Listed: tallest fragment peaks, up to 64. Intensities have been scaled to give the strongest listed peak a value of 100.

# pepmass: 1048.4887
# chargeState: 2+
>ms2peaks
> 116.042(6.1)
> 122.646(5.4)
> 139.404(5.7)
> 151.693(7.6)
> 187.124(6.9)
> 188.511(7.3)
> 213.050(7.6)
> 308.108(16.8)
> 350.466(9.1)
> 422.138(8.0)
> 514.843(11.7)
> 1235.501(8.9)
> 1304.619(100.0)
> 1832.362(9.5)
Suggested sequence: C[+57.0215]FIEEIPDETMVIGNYR[+10.0083]
Confidence in the match: low
Neutral mass: 2094.963 Da
Marked peaks: b2 308.108, y11 1304.619

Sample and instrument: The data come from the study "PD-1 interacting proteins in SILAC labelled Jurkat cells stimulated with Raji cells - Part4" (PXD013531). Source species: Homo sapiens. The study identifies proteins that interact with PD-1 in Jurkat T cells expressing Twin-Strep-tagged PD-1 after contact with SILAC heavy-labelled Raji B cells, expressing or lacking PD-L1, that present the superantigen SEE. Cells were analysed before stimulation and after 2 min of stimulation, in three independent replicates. Sample details: strain: Jurkat T cells with heavy-labelled Raji B cells; material: PD-1-OST affinity-purified complexes from cell lysate; extract: Strep-Tactin affinity purification. The protease here was trypsin. Instrument = Orbitrap Fusion Lumos. The software merged each recognised isotope cluster into one peak at charge 1.